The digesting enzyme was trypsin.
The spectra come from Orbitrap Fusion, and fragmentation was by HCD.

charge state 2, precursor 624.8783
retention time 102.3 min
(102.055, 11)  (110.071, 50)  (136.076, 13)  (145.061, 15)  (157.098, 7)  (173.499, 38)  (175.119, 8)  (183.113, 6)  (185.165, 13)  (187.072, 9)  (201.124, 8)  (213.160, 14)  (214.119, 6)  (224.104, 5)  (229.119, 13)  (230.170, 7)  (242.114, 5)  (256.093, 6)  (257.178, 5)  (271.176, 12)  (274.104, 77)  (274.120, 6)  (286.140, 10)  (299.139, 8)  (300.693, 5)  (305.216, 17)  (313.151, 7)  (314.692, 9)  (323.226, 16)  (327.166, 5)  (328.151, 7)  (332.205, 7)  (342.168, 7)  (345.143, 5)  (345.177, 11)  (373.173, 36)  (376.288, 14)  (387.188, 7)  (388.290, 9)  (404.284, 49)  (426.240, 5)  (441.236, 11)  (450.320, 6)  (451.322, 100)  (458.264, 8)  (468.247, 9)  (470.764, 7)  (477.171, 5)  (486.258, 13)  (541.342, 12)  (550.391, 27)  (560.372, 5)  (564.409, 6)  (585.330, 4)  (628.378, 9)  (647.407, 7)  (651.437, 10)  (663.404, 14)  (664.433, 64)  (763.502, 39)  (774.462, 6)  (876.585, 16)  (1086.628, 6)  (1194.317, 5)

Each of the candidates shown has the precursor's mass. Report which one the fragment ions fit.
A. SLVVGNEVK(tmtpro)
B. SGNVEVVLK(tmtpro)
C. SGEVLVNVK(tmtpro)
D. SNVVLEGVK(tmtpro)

Select C (SGEVLVNVK(tmtpro)). Per candidate, the matched b and y ions number 3 for A, 3 for B, 10 for C and 2 for D.

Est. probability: 0.99
Assignments:
102.055: imm E
145.061: b2
185.165: int. VL-28
187.072: int. GE
201.124: int. EV-28
213.160: int. VL
214.119: int. VN
229.119: int. EV
256.093: b3-18
274.104: b3
286.140: int. GEV
305.216: whole tag
345.177: a4
373.173: b4
451.322: y1
458.264: a5
468.247: b5-18
486.258: b5
550.391: y2
585.330: b6
647.407: y3-17
664.433: y3
763.502: y4
876.585: y5